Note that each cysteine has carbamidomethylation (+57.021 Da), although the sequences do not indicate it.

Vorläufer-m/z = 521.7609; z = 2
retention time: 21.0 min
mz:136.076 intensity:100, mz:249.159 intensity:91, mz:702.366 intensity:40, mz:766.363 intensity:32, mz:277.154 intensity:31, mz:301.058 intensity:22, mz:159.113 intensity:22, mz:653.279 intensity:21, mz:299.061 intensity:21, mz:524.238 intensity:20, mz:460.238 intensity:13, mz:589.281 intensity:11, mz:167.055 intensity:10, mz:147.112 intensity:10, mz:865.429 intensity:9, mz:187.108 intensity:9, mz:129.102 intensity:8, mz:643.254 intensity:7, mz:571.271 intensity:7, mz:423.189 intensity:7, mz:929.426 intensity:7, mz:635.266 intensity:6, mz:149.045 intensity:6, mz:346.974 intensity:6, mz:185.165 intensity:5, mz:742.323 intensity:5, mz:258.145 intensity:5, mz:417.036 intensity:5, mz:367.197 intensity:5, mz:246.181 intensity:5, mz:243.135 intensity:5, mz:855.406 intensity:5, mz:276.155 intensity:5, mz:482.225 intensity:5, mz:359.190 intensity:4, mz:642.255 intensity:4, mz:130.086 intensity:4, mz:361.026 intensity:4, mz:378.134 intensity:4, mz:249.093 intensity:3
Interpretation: LYIETM[Oxidation]EK
Estimated probability: 99%
Modified residues: oxidation on M6 | Chemical formula: C46H75N9O16S | Precursor error: +1.9 ppm | Matched intensity: 73% | Order not fixed by the main ion series: none
Identified fragments: 129.102 y1-H2O, 130.086 y1-NH3, 136.076 imm. Y, 147.112 y1, 243.135 internal IE, 249.159 a2, 258.145 y2-H2O, 276.155 y2, 277.154 b2, 359.190 y3-CH4SO, 378.134 internal ETM[Oxidation], 423.189 y3, 460.238 y4-CH4SO, 524.238 y4, 589.281 y5-CH4SO, 635.266 y5-H2O, 653.279 y5, 702.366 y6-CH4SO, 766.363 y6, 865.429 y7-CH4SO, 929.426 y7

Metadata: Protease for the digest: trypsin. Setup: Q Exactive, HCD.